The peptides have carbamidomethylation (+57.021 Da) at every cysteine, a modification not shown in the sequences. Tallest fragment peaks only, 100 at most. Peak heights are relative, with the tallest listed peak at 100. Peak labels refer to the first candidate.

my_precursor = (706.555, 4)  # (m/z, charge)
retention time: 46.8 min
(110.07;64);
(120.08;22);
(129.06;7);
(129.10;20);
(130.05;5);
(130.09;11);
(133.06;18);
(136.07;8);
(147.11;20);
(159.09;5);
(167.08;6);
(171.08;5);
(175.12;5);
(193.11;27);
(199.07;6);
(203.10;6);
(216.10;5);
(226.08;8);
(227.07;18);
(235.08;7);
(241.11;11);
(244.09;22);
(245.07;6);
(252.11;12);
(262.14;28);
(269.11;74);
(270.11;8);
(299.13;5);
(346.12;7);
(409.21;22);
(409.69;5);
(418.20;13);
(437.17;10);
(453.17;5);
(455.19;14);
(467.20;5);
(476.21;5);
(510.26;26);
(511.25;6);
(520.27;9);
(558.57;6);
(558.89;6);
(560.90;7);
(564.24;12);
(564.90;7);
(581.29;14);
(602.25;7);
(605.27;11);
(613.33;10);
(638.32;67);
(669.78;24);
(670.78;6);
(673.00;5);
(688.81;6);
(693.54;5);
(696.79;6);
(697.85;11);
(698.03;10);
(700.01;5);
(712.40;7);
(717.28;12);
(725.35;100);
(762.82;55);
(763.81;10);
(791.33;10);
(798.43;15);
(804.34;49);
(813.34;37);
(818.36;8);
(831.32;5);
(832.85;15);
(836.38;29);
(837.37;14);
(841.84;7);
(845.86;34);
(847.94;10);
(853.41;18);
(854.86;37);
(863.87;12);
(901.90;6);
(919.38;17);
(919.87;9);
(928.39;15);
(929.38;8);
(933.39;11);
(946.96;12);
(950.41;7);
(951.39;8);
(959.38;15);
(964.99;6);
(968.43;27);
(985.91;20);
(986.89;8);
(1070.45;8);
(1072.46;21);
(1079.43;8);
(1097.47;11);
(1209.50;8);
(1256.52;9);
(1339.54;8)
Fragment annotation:
147.11 → y1
262.14 → y2
409.21 → y3
510.26 → y4
581.29 → y5
638.32 → y6
725.35 → y7
853.41 → y8
968.43 → y9
1097.47 → y10
269.11 → b2
455.19 → b3
602.25 → b4
717.28 → b5
831.32 → b6
959.38 → b7
1072.46 → b8
1209.50 → b9
605.27 → b9^2
669.78 → b10^2
762.82 → b12^2
813.34 → b13^2
863.87 → b14^2
928.39 → b15^2
985.91 → b16^2
129.10 → y1-H2O
130.09 → y1-NH3
836.38 → y8-NH3
418.20 → y8-H2O^2
950.41 → y9-H2O
951.39 → y9-NH3
476.21 → y9-NH3^2
437.17 → b3-H2O
696.79 → b11-NH3^2
804.34 → b13-H2O^2
854.86 → b14-H2O^2
919.38 → b15-H2O^2
919.87 → b15-NH3^2
241.11 → a2
129.06 → int(GA)
203.10 → int(TT)
216.10 → int(QS)
227.07 → int(ED-H2O)
244.09 → int(DQ)
245.07 → int(ED)
110.07 → H immonium
120.08 → F immonium
159.09 → W immonium
Likeliest peptide: HMWFDNQIHEADTTEDQSGATFDK
Reliability: 99%
Modified residues: none
Chemical formula: C121H171N33O44S
Theoretical neutral mass: 2822.1878 Da
Bonds covered: 21 of 23
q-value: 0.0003
Neutral mass: 2822.191 Da
Stretches of unproven order: H1-M2, A11-D12

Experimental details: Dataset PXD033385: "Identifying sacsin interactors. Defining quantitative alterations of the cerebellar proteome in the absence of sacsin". The study covers Homo sapiens and Mus musculus. Recorded for this sample: strain: C57BL/6; material: cerebellum; genotype: Sacs knockout; extract: whole tissue lysate (8 M urea); method: Orbitrap Exploris 480. Cleavage enzyme: trypsin. Ion dissociation was performed by HCD.